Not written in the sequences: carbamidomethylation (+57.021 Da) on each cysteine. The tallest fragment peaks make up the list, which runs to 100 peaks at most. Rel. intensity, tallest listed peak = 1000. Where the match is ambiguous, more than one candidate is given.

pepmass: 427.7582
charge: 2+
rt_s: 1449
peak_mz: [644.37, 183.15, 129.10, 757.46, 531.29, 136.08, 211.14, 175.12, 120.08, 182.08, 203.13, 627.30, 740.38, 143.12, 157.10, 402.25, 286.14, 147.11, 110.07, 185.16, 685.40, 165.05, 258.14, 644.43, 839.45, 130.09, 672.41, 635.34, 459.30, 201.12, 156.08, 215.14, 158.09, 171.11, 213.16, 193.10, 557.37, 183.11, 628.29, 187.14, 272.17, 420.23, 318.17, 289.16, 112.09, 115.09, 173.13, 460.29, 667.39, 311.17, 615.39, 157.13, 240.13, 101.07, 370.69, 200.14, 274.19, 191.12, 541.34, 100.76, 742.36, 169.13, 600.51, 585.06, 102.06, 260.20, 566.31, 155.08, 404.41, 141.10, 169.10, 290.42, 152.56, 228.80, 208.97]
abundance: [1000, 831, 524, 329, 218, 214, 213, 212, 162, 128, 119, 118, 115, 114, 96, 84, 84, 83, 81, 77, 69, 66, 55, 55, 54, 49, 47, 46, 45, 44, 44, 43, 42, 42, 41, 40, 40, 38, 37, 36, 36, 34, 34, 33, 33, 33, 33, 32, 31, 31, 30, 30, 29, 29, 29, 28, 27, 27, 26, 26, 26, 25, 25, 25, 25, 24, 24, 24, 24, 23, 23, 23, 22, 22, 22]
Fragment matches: y1+ at 175.12 | y2+ at 274.19 | y3+ at 402.25 | y4+ at 531.29 | y5+ at 644.37 | y6+ at 757.46 | b2+ at 211.14 | y1-NH3+ at 158.09 | a2+ at 183.15 | Imm-Q at 101.07 | Imm-E at 102.06 | Imm-R-NH3 at 112.09
Proposed sequence: PIIEQVR (confidence 0.99)
Mods: none | Formula: C38H67N11O11 | Precursor mass error: -0.4 ppm | Explained intensity: 45% | Cleavages seen: 6 of 6 | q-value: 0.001 | Organism: Mycobacterium tuberculosis | Observed mass: 853.502 Da | Residues the ladder does not order: none
Likely also present: GVDGIVLSNHGGR (3+, m/z 427.56): b2+ at 157.10 | y3+ at 289.16 | y6+ at 627.30 | y7+ at 740.38 | y8+ at 839.45

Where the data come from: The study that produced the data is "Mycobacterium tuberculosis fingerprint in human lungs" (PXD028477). Organisms in this study: Homo sapiens and Mycobacterium tuberculosis H37Rv. Digest: trypsin. Mass spectrometer: Q Exactive HF-X.